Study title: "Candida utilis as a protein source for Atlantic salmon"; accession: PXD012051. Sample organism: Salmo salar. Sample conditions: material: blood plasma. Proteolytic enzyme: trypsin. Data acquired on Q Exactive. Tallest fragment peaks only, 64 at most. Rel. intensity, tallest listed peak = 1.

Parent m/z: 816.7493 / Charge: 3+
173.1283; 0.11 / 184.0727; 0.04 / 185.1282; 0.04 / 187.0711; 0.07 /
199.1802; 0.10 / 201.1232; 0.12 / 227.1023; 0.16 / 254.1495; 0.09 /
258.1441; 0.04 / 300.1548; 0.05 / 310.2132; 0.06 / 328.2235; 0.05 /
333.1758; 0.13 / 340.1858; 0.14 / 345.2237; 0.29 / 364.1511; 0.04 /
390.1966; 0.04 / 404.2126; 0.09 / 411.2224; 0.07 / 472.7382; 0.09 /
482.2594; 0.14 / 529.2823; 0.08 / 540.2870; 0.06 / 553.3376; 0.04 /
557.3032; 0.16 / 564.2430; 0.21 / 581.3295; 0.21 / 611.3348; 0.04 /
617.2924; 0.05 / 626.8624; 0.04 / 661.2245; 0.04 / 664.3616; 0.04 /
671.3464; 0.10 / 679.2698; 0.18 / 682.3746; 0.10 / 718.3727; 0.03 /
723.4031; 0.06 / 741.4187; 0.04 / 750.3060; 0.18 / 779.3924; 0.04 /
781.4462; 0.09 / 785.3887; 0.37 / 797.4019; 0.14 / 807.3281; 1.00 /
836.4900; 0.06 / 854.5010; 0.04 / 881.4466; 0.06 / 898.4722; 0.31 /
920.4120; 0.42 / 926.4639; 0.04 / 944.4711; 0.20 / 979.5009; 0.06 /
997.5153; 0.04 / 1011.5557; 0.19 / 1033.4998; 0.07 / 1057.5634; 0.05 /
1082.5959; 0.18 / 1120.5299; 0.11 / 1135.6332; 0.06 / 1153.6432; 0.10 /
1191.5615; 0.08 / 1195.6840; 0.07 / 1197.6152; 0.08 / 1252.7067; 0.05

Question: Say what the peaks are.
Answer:
ion	m/z
y3 +GEK	333.1758
y4 +A	404.2126
y5 +C(+57.02)	564.2430
y6 +D	679.2698
y7 +A	750.3060
y8 +G	807.3281
y9 +L	920.4120
y10 +L	1033.4998
y11 +S	1120.5299
y12 +A	1191.5615
b2 +VT	201.1232
b6	611.3348
b7 +A	682.3746
b8 +V	781.4462
b10 +SE	997.5153
y2-H2O	258.1441
b7-H2O	664.3616
b10-H2O	979.5009
a2	173.1283
int. IA	185.1282
int. AD	187.0711
int. PE	227.1023
int. PEI	340.1858
int. SEF	364.1511
int. PEIA	411.2224
int. PEIAA	482.2594
int. PEIAAV	581.3295

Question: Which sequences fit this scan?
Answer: VTPEIAAVSEFLASLLGADC(+57.02)AGEK - near certain

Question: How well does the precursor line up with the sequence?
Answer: The error is +0.3 ppm relative to the theoretical m/z of 816.7491.

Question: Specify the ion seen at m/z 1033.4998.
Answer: At m/z 1033.4998: y10, corresponding to the last 10 residues (LLGADCAGEK), charge 1+.

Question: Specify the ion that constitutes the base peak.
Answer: m/z 807.3281 is y8: the last 8 residues (GADCAGEK), charge 1+.